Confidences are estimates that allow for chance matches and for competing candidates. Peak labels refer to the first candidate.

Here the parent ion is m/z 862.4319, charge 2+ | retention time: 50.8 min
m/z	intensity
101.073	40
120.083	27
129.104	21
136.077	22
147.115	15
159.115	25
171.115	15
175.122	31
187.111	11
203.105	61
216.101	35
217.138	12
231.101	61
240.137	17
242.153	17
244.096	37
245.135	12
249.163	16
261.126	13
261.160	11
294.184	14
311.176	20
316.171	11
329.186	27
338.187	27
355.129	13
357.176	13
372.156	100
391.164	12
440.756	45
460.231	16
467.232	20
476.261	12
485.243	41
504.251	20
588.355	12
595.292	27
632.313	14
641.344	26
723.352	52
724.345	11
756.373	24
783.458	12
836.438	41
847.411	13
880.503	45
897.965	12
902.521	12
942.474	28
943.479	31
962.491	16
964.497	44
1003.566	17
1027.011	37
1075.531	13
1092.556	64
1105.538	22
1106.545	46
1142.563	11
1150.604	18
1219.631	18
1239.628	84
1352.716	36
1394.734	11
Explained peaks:
175.122  y1 +R
338.187  y2 +Y
467.232  y3 +E
595.292  y4 +Q
723.352  y5 +Q
836.438  y6 +I
964.497  y7 +Q
1092.556  y8 +Q
1239.628  y9 +F
1352.716  y10 +L
244.096  b2 +NE
372.156  b3 +Q
485.243  b4 +L
632.313  b5 +F
1075.531  y8-NH3
355.129  b3-NH3
216.101  a2
242.153  int(QL)
101.073  imm(Q)
120.083  imm(F)
136.077  imm(Y)
Best candidate: NEQLFQQIQQEYR
Probability correct: 99%
Mods: none | Calculated mass: 1722.8325 Da | Precursor mass error: +9.7 ppm | Intensity explained: 47% | Cleavages seen: 11 of 12 | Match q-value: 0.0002 | Order not fixed by the main ion series: N1-E2

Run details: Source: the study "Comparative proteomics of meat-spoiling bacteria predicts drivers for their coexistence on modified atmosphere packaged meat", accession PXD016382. Sample details: material: bacterial cells; medium: meat simulation medium; time: exponential growth phase. Proteolysis: trypsin. Run on Q Exactive HF-X, fragmented with HCD.